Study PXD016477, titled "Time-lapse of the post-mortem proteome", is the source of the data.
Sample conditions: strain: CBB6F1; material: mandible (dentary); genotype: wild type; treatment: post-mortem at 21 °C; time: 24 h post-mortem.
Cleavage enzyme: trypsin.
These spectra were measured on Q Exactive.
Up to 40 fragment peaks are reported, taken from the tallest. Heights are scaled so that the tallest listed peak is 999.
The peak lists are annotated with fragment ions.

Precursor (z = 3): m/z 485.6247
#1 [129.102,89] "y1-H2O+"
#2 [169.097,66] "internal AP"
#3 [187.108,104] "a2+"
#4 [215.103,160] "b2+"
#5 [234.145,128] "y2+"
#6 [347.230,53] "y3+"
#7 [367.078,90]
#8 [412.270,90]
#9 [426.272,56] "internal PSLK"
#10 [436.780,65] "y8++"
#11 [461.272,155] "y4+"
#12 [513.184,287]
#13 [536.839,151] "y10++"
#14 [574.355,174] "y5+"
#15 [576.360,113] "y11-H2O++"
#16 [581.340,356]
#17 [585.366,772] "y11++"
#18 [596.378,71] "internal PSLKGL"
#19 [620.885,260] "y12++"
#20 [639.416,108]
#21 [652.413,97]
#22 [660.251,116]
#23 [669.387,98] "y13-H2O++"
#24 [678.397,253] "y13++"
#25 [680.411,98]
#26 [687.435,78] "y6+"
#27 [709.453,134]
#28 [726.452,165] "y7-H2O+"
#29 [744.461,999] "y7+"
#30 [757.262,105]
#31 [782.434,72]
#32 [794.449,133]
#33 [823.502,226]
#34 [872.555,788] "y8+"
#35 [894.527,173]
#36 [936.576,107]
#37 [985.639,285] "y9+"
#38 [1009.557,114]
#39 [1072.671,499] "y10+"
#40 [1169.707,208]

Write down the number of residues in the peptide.
Number of residues: 14.

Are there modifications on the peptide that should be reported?
No, nothing to report.

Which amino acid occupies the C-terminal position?
Lysine, symbol K.

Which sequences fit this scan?
VDAPSLKGLINLSK
Match probability: 99%

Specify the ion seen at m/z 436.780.
It is y8++ at m/z 436.780: the last 8 residues (KGLINLSK), charge 2+.

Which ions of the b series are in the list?
b2.

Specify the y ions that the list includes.
y2, y3, y4, y5, y6, y7, y8, y9, y10, y11, y12 and y13.